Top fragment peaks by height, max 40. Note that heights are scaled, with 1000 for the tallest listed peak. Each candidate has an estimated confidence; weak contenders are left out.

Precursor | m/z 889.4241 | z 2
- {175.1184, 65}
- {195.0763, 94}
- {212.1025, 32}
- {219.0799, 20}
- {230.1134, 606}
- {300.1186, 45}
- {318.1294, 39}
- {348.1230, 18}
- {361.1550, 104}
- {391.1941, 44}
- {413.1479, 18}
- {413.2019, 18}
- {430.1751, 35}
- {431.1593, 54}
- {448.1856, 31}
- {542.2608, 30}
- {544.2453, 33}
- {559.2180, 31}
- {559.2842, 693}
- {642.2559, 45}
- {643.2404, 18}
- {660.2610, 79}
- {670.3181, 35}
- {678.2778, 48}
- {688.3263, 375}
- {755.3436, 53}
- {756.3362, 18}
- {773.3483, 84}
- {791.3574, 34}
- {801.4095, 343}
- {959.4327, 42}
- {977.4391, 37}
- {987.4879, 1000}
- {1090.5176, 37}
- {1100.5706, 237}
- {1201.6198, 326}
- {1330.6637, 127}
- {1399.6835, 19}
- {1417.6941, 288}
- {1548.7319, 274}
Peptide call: TQMSETIWLEPASER
Chance of being right: 99%
PTMs: none; Molecular formula: C76H120N20O27S; Calculated monoisotopic mass: 1776.8352 Da; Precursor mass error: -0.9 ppm; Explained intensity: 95%; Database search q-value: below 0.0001; Protein: TraT complement resistance protein (traT, P13979); Protein positions: 38-52; Species: Escherichia coli; Residues whose order the peaks leave open: T1-Q2, P11-A12, S13-E14
Assigned peaks:
175.1184,y1
212.1025,b2-H2O
219.0799,int MS
230.1134,b2
300.1186,int SET-H2O
318.1294,int SET
348.1230,int MSE
361.1550,b3
391.1941,y3
430.1751,b4-H2O
431.1593,b4-NH3
448.1856,b4
542.2608,y5-NH3
559.2180,b5-H2O
559.2842,y5
660.2610,b6-H2O
670.3181,y6-H2O
678.2778,b6
688.3263,y6
773.3483,b7-H2O
791.3574,b7
801.4095,y7
959.4327,b8-H2O
977.4391,b8
987.4879,y8
1090.5176,b9
1100.5706,y9
1201.6198,y10
1330.6637,y11
1399.6835,y12-H2O
1417.6941,y12
1548.7319,y13

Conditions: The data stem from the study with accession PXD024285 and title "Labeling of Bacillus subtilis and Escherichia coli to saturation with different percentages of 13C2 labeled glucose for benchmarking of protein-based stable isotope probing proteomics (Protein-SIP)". Species in the dataset: Escherichia coli and Bacillus subtilis subsp. subtilis 6051-HGW. Sample details: strain: K12; material: cells; medium: M9 minimal medium with glucose; treatment: glucose-2-13C labeling; dose: 0% 13C2 glucose (natural abundance). Enzymatic digestion was performed using trypsin. The spectra come from Q Exactive Plus, and fragmentation was by HCD.